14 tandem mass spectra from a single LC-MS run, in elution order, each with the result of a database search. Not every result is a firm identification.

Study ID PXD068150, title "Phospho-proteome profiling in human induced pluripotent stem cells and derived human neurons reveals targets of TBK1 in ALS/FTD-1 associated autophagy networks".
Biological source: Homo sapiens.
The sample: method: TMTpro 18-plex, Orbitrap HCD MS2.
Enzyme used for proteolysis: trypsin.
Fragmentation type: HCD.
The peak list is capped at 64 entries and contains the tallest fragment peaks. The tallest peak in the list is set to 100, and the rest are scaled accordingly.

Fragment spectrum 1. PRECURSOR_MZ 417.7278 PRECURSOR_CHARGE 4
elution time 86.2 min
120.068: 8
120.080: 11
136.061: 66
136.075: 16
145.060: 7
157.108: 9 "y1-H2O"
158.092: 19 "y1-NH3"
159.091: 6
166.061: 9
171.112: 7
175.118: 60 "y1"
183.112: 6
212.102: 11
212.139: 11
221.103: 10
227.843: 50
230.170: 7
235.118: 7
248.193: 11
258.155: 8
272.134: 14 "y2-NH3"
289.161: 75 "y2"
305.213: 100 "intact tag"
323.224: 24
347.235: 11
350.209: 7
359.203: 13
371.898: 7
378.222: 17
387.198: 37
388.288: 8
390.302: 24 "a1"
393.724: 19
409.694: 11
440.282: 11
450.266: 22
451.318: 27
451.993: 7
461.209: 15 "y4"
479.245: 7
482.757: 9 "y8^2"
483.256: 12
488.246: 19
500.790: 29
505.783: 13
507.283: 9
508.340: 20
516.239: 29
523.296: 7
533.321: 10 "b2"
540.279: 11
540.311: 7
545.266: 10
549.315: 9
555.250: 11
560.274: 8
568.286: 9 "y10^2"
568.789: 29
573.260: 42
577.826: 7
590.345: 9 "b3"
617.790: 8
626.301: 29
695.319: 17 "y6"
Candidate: (+304.21)-LN(+0.98)GNLRPHGDNR (confidence 98%)
Chemical formula: C63[13C]7H115N23[15N]2O22
Matched intensity: 32%
From protein: Transcriptional repressor p66-beta (GATAD2B, Q8WXI9)
Position in protein: 79-90
Organism: Homo sapiens

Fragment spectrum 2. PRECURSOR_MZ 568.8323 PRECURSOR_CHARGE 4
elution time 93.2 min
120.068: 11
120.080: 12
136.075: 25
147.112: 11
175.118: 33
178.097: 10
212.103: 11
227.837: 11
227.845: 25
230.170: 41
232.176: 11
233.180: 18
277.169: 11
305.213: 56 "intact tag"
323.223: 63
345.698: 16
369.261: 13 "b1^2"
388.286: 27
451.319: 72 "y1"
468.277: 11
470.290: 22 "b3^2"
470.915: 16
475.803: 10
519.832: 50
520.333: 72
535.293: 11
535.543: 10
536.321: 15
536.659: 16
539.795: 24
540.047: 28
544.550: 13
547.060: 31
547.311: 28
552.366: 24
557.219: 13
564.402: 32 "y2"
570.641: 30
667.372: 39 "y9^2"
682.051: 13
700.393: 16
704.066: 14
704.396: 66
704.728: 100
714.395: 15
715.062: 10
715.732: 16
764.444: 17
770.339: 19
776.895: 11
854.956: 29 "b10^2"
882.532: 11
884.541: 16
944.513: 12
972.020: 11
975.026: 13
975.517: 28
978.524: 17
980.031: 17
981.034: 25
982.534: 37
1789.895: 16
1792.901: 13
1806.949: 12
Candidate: (+304.21)-K(+304.21)SN(+0.98)GRPNETDIK(+304.21) (confidence 45%)

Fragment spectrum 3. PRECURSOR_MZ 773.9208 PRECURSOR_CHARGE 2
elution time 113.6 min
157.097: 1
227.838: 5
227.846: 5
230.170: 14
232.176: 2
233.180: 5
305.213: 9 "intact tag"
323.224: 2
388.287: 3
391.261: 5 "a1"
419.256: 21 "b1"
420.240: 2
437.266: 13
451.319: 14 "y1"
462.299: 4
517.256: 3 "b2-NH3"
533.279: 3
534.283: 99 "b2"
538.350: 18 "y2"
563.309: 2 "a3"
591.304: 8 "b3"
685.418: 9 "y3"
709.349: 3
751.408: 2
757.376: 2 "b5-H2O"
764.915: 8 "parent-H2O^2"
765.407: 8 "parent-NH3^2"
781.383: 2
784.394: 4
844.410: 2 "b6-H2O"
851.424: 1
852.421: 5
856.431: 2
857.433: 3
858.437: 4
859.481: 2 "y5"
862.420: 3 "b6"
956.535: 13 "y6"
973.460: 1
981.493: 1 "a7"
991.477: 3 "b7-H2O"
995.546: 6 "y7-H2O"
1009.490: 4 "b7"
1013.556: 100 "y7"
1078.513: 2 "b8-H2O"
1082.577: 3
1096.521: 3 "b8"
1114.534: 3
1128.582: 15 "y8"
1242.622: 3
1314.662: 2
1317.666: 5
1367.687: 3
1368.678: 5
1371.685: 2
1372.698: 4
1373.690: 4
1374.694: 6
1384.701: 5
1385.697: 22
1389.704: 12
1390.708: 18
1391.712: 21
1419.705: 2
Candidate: (+304.21)-NN(+0.98)GPSSFSK(+304.21) (confidence 99%)
Chemical formula: C55[13C]14H109N13[15N]4O22
Matched intensity: 63%
From protein: Integrin alpha-V (ITGAV, P06756)
Position in protein: 814-822
Organism: Homo sapiens

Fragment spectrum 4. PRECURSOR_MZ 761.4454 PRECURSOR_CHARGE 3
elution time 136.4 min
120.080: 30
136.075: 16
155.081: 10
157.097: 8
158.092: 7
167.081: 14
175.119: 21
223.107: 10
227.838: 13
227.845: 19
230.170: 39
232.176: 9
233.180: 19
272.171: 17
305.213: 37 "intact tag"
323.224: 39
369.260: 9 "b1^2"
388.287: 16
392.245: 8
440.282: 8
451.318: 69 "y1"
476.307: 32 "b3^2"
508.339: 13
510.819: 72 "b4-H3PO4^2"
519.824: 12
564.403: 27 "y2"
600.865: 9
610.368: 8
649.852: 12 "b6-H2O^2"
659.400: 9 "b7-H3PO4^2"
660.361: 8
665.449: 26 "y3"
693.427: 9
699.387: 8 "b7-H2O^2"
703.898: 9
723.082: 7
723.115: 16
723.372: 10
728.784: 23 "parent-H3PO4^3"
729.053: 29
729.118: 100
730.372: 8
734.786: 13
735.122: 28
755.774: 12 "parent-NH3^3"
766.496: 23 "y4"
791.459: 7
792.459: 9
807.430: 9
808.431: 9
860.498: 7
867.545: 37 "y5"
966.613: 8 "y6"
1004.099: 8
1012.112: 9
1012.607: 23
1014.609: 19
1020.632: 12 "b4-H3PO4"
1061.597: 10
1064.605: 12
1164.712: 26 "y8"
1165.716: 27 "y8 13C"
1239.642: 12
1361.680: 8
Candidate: (+304.21)-K(+304.21)VDS(+79.97)PTVTTTLK(+304.21) (confidence 99%)
Chemical formula: C80[13C]21H176N17[15N]6O32P
Matched intensity: 39%
From protein: Kinesin light chain 1 (KLC1, Q07866)
Position in protein: 457-468
Organism: Homo sapiens
Peptide ends: one end was not made by the enzyme

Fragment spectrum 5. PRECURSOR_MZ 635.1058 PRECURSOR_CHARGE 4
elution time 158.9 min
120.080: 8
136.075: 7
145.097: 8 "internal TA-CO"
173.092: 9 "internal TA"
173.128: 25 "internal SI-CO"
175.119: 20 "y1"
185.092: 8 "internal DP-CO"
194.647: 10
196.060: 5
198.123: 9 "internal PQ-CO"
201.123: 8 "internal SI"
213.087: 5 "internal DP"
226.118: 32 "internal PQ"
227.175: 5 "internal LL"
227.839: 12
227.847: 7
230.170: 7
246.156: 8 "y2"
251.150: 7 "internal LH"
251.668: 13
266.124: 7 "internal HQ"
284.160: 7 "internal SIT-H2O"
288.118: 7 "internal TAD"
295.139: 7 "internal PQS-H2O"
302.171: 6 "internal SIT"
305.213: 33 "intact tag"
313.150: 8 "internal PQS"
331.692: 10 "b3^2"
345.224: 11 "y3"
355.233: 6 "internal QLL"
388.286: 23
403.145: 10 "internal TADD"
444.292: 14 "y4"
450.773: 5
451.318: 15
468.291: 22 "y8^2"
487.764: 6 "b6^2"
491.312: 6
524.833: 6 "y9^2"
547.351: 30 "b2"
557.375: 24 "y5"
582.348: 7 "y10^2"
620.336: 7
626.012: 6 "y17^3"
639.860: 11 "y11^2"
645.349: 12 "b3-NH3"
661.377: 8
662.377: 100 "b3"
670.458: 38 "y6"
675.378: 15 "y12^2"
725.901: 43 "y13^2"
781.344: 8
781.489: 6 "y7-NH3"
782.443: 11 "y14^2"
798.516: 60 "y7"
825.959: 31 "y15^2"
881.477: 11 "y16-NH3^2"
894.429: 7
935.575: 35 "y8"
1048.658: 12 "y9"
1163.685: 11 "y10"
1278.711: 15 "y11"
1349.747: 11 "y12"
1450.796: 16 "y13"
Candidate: K(+304.21)NDPQSITADDLHQLLVVAR (confidence 98%)
Chemical formula: C104[13C]7H186N30[15N]2O35
Matched intensity: 85%
From protein: Mini-chromosome maintenance complex-binding protein (MCMBP, Q9BTE3)
Position in protein: 582-601
Organism: Homo sapiens

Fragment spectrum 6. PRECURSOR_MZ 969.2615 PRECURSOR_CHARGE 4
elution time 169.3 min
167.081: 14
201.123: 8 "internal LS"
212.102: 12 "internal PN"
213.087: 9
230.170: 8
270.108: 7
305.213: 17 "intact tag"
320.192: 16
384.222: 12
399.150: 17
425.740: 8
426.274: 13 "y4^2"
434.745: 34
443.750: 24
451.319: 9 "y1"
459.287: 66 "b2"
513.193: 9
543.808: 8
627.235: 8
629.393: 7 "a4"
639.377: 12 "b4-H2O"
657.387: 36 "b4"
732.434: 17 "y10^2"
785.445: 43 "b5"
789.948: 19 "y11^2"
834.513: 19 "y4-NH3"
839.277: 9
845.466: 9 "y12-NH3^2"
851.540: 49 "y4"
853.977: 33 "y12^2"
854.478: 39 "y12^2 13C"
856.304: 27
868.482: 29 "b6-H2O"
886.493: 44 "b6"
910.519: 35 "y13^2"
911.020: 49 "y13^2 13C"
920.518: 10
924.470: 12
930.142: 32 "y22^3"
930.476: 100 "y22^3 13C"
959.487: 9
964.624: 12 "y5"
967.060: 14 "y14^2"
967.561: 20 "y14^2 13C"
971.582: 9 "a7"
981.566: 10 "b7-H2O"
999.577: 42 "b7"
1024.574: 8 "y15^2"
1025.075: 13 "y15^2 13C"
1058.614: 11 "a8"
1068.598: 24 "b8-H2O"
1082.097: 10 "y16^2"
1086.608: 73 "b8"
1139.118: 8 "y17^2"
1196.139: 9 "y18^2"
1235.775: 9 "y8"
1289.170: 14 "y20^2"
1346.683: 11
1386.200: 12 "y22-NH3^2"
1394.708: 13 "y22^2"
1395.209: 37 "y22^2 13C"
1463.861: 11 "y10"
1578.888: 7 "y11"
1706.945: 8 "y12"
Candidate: (+304.21)-PGPTQTLSPNGENNN(+0.98)DIIQDNNGTIIPFRK(+304.21) (confidence 60%); (+304.21)-PGPTQTLSPNGENN(+0.98)NDIIQDNNGTIIPFRK(+304.21) (confidence 20%); (+304.21)-PGPTQTLSPNGEN(+0.98)NNDIIQDNNGTIIPFRK(+304.21) (confidence 15%); (+304.21)-PGPTQTLSPN(+0.98)GENNNDIIQDNNGTIIPFRK(+304.21) (confidence 5%)
From protein: Microtubule-associated protein RP/EB family member 2 (MAPRE2, Q15555)
Position in protein: 2-31
Organism: Homo sapiens

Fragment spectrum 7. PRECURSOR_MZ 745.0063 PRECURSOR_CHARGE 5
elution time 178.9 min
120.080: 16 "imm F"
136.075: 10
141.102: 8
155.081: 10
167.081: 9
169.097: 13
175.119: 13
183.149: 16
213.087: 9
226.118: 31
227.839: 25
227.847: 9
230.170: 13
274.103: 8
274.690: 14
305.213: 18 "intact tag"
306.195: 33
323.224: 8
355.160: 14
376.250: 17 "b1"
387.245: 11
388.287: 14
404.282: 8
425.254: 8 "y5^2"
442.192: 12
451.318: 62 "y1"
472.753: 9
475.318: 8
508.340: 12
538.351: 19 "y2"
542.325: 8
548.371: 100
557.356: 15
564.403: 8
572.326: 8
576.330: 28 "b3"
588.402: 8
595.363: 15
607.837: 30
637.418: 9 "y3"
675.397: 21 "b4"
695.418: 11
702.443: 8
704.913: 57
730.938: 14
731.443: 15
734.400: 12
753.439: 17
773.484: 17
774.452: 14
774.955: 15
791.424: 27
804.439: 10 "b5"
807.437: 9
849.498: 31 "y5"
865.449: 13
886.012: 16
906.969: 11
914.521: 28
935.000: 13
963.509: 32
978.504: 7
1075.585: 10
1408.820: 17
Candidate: (+304.21)-AEAVESAQAGDK(+304.21)C(+57.02)DFTGTLIVVPDVSK(+304.21) via the M+1 peak (confidence 90%)
Chemical formula: C144[13C]21H270N34[15N]6O53S
Matched intensity: 21%
From protein: DNA replication licensing factor MCM6 (MCM6, Q14566)
Position in protein: 230-256
Organism: Homo sapiens

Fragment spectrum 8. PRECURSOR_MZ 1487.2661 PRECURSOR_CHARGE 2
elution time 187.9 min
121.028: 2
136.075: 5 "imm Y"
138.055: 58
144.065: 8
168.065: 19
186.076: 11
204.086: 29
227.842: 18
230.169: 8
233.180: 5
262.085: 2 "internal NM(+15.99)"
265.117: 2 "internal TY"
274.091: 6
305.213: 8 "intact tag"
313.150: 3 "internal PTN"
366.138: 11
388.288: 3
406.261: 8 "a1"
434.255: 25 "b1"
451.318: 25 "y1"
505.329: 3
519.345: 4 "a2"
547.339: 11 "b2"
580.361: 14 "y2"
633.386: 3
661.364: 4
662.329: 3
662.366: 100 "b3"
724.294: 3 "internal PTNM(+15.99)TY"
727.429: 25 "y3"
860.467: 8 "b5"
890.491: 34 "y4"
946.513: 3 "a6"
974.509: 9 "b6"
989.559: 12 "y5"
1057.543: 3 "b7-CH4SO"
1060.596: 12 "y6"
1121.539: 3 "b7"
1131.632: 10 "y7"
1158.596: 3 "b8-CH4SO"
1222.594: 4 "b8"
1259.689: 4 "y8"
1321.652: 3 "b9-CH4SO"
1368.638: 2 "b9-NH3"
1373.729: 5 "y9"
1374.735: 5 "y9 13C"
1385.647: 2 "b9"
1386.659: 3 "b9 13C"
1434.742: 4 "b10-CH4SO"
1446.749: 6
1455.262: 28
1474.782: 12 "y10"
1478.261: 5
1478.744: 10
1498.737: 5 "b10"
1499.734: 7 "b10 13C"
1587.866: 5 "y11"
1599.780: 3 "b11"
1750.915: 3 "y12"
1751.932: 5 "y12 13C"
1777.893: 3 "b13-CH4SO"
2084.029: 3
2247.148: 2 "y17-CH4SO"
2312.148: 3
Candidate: (+304.21)-ELDPTNM(+15.99)TYITNQAAVYFEK(+304.21) via the M+1 peak (confidence 99%)
Chemical formula: C121[13C]14H208N26[15N]4O42S
Matched intensity: 63%
From protein: Stress-induced-phosphoprotein 1 (STIP1, P31948)
Position in protein: 253-272
Organism: Homo sapiens

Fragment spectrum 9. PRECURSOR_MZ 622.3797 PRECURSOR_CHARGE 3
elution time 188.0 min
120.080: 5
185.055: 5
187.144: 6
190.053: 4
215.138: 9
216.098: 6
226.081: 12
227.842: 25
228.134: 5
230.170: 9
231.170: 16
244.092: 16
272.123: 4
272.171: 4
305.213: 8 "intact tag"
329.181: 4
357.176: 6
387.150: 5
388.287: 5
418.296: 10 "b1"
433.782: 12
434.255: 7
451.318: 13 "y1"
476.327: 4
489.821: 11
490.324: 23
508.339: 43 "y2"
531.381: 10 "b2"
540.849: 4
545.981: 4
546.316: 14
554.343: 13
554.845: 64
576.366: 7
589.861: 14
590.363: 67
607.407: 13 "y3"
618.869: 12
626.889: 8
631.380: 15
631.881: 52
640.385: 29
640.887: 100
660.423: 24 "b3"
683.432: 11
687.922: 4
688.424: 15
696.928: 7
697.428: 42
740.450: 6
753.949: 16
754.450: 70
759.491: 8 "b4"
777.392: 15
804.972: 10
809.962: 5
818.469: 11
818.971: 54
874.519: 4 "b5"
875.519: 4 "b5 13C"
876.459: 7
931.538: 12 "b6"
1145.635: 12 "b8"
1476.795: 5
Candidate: (+304.21)-LIEVN(+0.98)GVDLVGK(+304.21) (confidence 90%)
Chemical formula: C72[13C]14H147N15[15N]4O25
Matched intensity: 15%
From protein: Partitioning defective 3 homolog (PARD3, Q8TEW0)
Position in protein: 511-522
Organism: Homo sapiens

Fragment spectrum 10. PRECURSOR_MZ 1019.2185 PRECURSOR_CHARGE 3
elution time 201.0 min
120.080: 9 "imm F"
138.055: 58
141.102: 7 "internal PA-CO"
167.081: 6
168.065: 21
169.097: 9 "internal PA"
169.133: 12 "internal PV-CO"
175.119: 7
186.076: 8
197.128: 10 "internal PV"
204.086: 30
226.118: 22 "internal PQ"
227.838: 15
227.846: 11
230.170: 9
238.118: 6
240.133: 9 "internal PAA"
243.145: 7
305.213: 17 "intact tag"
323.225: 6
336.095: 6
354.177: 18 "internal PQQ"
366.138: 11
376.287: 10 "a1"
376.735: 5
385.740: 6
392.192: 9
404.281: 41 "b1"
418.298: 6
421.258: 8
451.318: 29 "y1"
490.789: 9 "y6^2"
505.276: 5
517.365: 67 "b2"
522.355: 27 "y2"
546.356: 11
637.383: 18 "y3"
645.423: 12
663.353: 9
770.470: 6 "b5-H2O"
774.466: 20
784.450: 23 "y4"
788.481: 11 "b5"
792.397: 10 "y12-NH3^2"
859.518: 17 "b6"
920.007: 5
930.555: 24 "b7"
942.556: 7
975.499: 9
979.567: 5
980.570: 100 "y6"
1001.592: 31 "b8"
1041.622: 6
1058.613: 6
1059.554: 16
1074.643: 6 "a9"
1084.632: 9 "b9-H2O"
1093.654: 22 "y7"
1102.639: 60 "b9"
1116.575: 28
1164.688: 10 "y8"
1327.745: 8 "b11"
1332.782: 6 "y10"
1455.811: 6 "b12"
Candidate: (+304.21)-VLPSSAAATPQQT(+79.97)SPAALPVFN(+0.98)AK(+304.21) (confidence 90%)
Chemical formula: C122[13C]14H222N29[15N]4O43P
Matched intensity: 64%
From protein: Enhancer of polycomb homolog 1 (EPC1, Q9H2F5)
Position in protein: 344-367
Organism: Homo sapiens

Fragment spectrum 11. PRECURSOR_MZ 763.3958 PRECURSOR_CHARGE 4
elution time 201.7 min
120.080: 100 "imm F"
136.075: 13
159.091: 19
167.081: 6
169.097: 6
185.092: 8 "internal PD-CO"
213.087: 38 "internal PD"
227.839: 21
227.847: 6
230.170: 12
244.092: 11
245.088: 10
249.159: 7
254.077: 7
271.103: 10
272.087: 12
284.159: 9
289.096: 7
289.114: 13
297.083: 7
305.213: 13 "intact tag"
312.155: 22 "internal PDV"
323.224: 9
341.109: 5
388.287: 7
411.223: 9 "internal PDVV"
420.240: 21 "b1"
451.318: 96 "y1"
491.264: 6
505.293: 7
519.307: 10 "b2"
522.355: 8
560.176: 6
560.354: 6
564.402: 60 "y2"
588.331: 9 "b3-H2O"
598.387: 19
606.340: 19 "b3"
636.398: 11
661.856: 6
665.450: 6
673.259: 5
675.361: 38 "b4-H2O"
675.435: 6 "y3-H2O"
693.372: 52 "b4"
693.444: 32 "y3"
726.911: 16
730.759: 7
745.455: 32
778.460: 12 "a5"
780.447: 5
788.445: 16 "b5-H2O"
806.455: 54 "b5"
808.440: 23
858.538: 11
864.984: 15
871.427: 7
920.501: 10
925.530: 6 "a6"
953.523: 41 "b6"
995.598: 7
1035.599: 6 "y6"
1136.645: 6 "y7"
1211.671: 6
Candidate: (+304.21)-DVSSLFPDVVNC(+57.02)M(+15.99)QTDNLELK(+304.21) via the M+2 peak (confidence 95%)
Chemical formula: C119[13C]14H216N28[15N]4O44S2
Matched intensity: 62%
From protein: AP-2 complex subunit beta (AP2B1, P63010)
Position in protein: 46-66
Organism: Homo sapiens

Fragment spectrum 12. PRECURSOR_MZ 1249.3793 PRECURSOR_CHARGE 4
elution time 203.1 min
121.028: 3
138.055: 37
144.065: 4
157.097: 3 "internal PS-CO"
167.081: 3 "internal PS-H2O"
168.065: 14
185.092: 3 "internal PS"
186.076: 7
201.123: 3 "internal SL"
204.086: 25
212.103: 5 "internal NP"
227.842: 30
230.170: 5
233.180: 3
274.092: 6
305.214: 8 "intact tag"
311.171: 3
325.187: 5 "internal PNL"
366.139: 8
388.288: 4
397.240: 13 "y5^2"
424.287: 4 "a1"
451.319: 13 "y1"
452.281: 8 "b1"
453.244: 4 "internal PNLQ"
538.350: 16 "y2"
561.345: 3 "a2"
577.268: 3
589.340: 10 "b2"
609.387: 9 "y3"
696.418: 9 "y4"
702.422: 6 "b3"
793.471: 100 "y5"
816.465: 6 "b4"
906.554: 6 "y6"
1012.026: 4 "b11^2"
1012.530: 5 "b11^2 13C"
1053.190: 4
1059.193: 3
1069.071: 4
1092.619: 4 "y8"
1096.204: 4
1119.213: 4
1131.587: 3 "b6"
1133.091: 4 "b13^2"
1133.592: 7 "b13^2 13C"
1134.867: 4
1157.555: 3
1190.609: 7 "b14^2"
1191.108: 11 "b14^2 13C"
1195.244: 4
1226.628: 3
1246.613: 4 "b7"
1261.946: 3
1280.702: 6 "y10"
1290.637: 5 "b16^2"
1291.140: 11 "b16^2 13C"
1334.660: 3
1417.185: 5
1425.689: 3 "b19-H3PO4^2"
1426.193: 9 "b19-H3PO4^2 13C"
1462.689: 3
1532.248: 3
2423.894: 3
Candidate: (+304.21)-FHINWEDNTEK(+304.21)LEDAES(+79.97)SNPNLQSLLSTDALPSASK(+304.21) via the M+1 peak (confidence 45%); (+304.21)-FHINWEDNTEK(+304.21)LEDAESS(+79.97)NPNLQSLLSTDALPSASK(+304.21) via the M+1 peak (confidence 45%); (+304.21)-FHINWEDNTEK(+304.21)LEDAESSNPNLQS(+79.97)LLSTDALPSASK(+304.21) via the M+1 peak (confidence 10%)
From protein: Histone chaperone ASF1A (ASF1A, Q9Y294)
Position in protein: 149-184
Organism: Homo sapiens

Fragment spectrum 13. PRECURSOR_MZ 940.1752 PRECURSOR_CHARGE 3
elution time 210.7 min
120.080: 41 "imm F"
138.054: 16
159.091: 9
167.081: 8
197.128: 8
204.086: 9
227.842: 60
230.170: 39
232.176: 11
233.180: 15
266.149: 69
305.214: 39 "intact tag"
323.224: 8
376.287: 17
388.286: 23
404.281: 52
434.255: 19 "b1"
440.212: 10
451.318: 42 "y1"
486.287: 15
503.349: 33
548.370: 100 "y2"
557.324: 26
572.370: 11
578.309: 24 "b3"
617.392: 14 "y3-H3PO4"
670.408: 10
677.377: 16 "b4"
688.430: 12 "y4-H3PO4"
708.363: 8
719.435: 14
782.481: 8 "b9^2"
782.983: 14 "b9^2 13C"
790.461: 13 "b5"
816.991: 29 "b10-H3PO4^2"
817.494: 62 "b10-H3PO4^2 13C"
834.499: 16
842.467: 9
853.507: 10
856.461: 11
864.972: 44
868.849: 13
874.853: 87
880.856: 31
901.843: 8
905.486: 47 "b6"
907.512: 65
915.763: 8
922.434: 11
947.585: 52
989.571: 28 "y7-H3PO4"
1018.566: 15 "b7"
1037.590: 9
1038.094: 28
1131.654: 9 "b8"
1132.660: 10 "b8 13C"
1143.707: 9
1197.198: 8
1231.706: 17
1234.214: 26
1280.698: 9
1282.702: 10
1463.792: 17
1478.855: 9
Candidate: (+304.21)-EGSVLDILK(+304.21)S(+79.97)PGFAS(+79.97)PK(+304.21) via the M+1 peak (confidence 99%)
Chemical formula: C103[13C]21H206N22[15N]6O40P2
Matched intensity: 36%
From protein: Nuclear pore complex protein Nup153 (NUP153, P49790)
Position in protein: 605-621
Organism: Homo sapiens

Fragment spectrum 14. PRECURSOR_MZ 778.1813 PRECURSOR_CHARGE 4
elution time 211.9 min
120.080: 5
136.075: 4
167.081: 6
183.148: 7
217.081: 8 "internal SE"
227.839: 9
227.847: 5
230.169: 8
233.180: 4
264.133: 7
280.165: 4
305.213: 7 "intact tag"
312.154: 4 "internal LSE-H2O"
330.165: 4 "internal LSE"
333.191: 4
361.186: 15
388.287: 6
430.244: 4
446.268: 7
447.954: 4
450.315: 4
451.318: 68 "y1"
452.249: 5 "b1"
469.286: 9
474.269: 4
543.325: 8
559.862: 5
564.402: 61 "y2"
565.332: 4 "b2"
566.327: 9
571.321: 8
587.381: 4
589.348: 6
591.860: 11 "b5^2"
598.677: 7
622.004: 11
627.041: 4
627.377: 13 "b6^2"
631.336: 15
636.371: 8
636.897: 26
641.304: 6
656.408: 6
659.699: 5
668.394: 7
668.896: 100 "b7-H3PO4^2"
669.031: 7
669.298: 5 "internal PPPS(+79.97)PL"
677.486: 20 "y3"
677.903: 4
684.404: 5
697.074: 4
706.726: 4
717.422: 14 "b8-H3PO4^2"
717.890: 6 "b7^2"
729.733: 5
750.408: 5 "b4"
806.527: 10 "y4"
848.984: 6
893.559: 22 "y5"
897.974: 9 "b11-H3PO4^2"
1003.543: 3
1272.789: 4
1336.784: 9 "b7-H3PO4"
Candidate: (+304.21)-M(+15.99)LGQK(+304.21)AT(+79.97)PPPS(+79.97)PLLSELLK(+304.21) via the M+1 peak (confidence 99%)
Chemical formula: C116[13C]21H235N25[15N]6O42P2S
Matched intensity: 57%